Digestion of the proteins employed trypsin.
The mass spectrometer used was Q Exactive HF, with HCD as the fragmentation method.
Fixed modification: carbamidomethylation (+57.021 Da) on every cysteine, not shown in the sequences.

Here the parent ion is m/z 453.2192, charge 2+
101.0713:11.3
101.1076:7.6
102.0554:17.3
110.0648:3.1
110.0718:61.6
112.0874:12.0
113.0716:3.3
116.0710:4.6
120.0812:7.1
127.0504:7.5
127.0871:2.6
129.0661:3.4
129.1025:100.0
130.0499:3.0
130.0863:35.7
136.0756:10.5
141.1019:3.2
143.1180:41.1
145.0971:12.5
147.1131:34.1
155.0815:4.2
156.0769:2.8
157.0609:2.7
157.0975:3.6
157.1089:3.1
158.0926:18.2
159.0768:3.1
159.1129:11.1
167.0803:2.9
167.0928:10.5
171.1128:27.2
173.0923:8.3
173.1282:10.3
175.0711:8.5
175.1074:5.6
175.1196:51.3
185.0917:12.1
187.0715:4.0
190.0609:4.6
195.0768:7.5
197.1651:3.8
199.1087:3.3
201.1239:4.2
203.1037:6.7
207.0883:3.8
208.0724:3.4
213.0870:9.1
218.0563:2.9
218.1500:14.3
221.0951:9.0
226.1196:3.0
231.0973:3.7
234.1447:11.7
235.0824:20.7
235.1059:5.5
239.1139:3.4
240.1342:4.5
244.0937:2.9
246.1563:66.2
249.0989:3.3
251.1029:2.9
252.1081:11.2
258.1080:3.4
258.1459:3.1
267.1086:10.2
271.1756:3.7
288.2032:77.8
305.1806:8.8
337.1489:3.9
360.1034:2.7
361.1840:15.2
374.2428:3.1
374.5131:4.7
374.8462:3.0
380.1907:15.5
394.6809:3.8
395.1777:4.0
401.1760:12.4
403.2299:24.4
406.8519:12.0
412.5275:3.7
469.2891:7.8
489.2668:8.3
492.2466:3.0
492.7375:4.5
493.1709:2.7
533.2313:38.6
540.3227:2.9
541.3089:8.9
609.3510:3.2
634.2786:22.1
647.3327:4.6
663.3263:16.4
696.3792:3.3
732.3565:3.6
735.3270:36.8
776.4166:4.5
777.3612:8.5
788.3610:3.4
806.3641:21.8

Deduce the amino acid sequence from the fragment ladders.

Precursor: m/z 453.2192; charge: 2+; neutral mass: 904.424 Da.

From the C-terminus, the y series, with water plus one proton (19.018) as its origin:
y1 175.1196: +156.1018 = R
y2 246.1563: +71.0367 = A
y3 361.1840: +115.0277 = D
y5 533.2313: +172.0473 = tentatively D + G, order unknown
y6 634.2786: +101.0473 = T
y7 735.3270: +101.0484 = T
y8 806.3641: +71.0371 = A
Last y -> MH+ (whole peptide): 99.07 = V

These steps get as far as VATT<gap 172.0473>DAR, leaving the gaps open.

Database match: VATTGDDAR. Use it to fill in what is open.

The gap of 172.0473 is GD, calculated 172.048.
The peptide's calculated mass is 904.425 Da.

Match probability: 0.99
Assignments: 112.0874 = immonium R-NH3, 143.1180 = a2, 157.1089 = y1-H2O, 158.0926 = y1-NH3, 171.1128 = b2, 175.1196 = y1, 246.1563 = y2, 361.1840 = y3, 394.6809 = y8-H2O++, 533.2313 = y5, 634.2786 = y6, 735.3270 = y7, 788.3610 = y8-H2O, 806.3641 = y8